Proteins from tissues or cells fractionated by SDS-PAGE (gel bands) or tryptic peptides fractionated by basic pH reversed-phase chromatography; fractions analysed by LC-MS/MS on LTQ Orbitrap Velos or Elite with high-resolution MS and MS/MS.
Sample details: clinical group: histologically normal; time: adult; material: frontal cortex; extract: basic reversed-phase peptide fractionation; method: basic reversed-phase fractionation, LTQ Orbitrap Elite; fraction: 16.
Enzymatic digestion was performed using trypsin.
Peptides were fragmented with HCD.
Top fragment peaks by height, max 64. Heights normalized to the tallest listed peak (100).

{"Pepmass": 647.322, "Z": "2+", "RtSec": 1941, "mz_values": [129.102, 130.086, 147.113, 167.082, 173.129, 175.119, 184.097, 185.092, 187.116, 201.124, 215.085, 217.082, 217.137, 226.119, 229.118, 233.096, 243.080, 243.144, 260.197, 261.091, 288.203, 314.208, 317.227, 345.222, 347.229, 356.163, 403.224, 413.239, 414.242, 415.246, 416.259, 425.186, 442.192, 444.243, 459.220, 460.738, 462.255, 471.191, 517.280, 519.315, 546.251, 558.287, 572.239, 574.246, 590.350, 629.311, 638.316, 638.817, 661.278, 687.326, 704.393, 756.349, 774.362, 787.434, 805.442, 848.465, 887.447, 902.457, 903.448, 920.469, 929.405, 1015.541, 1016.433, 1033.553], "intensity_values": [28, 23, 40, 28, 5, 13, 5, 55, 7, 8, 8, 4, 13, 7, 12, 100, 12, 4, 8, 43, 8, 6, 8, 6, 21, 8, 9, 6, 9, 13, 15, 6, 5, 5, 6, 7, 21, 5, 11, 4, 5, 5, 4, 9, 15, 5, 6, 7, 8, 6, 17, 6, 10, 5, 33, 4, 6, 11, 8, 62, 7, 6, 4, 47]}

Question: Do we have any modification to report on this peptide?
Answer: No, there is none to report.

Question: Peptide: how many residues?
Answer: Its length is 11 residues.

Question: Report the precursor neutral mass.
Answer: The m/z less the proton mass (1.00728), all multiplied by 2, is 1292.629 Da.

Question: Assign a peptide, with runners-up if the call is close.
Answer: EMLDTNKDSLK
How sure: 0.99

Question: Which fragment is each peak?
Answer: y1-H2O = 129.102; y1-NH3 = 130.086; y1 = 147.113; SL-CO internal = 173.129; SL internal = 201.124; DT internal = 217.082; LD internal = 229.118; a2 = 233.096; b2-H2O = 243.080; NK internal = 243.144; y2 = 260.197; b2 = 261.091; y3 = 347.229; b3-H2O = 356.163; y7²⁺ = 403.224; y4-H2O = 444.243; DTNK internal = 459.220; y8²⁺ = 460.738; y4 = 462.255; b4-H2O = 471.191; y9²⁺ = 517.280; b5-H2O = 572.239; y5 = 590.350; parent-H2O²⁺ = 638.316; parent-H2O²⁺ 13C = 638.817; y6 = 704.393; y7-H2O = 787.434; y7 = 805.442; y8-H2O = 902.457; y8-NH3 = 903.448; y8 = 920.469; b8-H2O = 929.405; y9-H2O = 1015.541; b9-H2O = 1016.433; y9 = 1033.553